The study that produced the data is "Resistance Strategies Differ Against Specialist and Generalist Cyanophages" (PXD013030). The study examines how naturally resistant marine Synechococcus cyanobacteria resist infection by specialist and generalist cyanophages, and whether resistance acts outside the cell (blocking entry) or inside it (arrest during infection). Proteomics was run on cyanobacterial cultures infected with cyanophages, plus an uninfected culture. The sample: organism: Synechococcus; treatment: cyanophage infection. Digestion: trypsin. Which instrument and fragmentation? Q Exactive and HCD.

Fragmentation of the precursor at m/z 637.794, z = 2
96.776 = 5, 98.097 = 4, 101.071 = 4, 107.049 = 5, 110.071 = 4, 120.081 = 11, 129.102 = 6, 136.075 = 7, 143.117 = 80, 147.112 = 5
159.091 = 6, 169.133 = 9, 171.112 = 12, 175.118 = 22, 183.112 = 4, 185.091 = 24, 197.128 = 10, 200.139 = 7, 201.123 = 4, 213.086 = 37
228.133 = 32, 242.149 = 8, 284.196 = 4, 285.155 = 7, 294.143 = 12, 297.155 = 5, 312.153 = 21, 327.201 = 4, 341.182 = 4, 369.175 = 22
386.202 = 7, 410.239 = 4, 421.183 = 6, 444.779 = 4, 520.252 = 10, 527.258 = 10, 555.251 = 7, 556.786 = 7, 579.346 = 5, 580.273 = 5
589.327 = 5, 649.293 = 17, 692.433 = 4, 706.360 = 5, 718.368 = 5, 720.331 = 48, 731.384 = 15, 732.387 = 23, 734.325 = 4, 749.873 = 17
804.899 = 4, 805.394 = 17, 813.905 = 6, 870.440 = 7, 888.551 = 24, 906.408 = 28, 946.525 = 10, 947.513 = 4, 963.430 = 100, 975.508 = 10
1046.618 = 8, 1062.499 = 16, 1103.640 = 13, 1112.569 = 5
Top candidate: DPVGWAEVMDR
Chance of being right: 99%
Bond coverage: 9 of 10; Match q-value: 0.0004
Fragment ions:
175.118,y1 +R
421.183,y3 +MD
520.252,y4 +V
649.293,y5 +E
720.331,y6 +A
906.408,y7 +W
963.430,y8 +G
1062.499,y9 +V
580.273,y10 2+ +P
213.086,b2 +DP
312.153,b3 +V
369.175,b4 +G
555.251,b5 +W
294.143,b3-H2O
185.091,a2
341.182,a4
527.258,a5
169.133,int PV-CO
197.128,int PV
159.091,Imm-W
Probably co-isolated: GLLQSVEAHGSIEAITER (3+), giving b2 171.112, b3 284.196, y5 589.327, y6 718.368, y9 975.508, y10 1112.569